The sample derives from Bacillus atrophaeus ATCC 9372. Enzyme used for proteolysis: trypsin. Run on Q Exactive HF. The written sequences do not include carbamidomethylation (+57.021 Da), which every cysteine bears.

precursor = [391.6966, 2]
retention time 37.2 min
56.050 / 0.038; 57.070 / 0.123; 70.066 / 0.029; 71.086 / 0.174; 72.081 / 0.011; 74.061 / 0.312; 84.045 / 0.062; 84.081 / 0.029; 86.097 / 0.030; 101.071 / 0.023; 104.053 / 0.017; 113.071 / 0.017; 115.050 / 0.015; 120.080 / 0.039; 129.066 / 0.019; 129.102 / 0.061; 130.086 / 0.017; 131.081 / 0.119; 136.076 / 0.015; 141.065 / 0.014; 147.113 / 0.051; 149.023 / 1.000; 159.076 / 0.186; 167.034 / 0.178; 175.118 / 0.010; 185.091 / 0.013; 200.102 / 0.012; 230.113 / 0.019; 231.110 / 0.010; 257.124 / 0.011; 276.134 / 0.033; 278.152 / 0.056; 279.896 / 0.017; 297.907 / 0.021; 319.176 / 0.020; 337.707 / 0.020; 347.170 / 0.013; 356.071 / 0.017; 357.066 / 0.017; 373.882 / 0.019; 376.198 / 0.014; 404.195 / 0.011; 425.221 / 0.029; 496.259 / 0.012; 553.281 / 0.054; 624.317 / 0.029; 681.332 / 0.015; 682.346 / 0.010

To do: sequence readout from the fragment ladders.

Precursor neutral mass is 781.379 Da (m/z 391.6966, charge state 2+).

y ions in order from the C-terminus, measured from water plus a proton (19.018):
y1 147.113: +128.095 = K
y2 278.152: +131.039 = M
y3 425.221: +147.069 = F
y4 496.259: +71.038 = A
y5 553.281: +57.022 = G
y6 624.317: +71.036 = A
y7 681.332: +57.015 = G
How far from the last y ion to MH+? 101.05 = T

With a proton (1.007) as the starting point, the b ladder from the N-terminus reads:
b2 159.076: +158.069 = a gap consistent with A + S, or G + T
b3 230.113: +71.037 = A

The sequence assigned to this spectrum is TGAGAFMK, and its computed mass is 781.379 Da.

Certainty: very high, 99%
Annotation: y1 at 147.113 | y2 at 278.152 | y3 at 425.221 | y4 at 496.259 | y5 at 553.281 | y6 at 624.317 | y7 at 681.332 | b2 at 159.076 | b3 at 230.113 | y1-18 at 129.102 | y1-17 at 130.086 | b2-18 at 141.065 | a1 at 74.061 | a2 at 131.081 | internal-AGA at 200.102 | internal-GAGA at 257.124 | internal-GAF at 276.134 | internal-AGAF at 347.170 | K-17 immonium at 84.081 | M immonium at 104.053 | F immonium at 120.080